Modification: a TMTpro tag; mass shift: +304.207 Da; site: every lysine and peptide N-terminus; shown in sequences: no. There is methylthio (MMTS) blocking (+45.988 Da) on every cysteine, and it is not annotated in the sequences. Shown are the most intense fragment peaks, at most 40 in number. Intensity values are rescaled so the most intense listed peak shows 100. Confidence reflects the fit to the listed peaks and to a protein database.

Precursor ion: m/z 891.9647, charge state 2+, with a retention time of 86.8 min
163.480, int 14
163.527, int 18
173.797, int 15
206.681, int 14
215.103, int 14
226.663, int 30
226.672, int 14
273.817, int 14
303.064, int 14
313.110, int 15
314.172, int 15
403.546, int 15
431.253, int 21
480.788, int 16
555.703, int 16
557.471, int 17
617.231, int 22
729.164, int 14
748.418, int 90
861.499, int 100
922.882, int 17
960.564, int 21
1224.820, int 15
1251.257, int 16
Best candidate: VTDGALVVVDCVSGV
Estimated confidence: 0.60
Precursor neutral mass: 1781.915 Da
Annotation: 314.172 (VVD internal); 748.418 (b5); 861.499 (b6); 960.564 (b7)

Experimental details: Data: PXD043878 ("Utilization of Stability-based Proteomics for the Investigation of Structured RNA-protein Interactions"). Organism(s): Homo sapiens. Recorded for this sample: strain: LNCaP; material: nuclear lysate. The peptides come from proteins digested with trypsin. These are HCD spectra acquired on Orbitrap Exploris 480.